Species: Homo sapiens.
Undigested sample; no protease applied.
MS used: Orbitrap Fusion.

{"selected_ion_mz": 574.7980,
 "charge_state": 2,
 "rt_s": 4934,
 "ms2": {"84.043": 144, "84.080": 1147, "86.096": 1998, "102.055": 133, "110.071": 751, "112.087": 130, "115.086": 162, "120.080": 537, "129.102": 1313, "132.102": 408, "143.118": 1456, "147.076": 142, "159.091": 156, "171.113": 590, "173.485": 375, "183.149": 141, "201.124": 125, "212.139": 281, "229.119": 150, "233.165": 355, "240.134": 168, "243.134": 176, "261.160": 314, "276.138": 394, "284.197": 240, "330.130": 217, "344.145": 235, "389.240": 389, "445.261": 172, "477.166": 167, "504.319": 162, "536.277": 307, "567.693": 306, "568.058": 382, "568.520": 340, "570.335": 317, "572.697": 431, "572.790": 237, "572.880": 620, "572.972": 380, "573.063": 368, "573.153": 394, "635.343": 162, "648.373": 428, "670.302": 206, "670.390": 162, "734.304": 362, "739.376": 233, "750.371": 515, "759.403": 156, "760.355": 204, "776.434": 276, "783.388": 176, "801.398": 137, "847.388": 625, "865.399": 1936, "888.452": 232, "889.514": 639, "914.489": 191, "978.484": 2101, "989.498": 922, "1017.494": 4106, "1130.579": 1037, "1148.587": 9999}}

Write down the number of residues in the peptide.
It has 10 residues.

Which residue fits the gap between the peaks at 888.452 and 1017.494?
The distance between the peaks is 129.042, which fits the residue mass of glutamate (E), 129.043.

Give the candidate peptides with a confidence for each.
{"GIIDDVM(ox)KEL": "99%"}

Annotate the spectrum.
132.102 [y1], 389.240 [y3], 536.277 [y4], 635.343 [y5], 750.371 [y6], 865.399 [y7], 978.484 [y8], 171.113 [b2], 284.197 [b3], 760.355 [b7], 888.452 [b8], 1017.494 [b9], 243.134 [y2-H2O], 801.398 [y7-CH4SO], 847.388 [y7-H2O], 914.489 [y8-CH4SO], 143.118 [a2], 989.498 [a9], 1148.587 [parent], 330.130 [DDV internal], 344.145 [IDD internal], 477.166 [DDVM(ox) internal], 84.043 [imm E-H2O], 84.080 [imm K-NH3], 86.096 [imm L/I], 102.055 [imm E]

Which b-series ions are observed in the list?
b2, b3, b7, b8 and b9.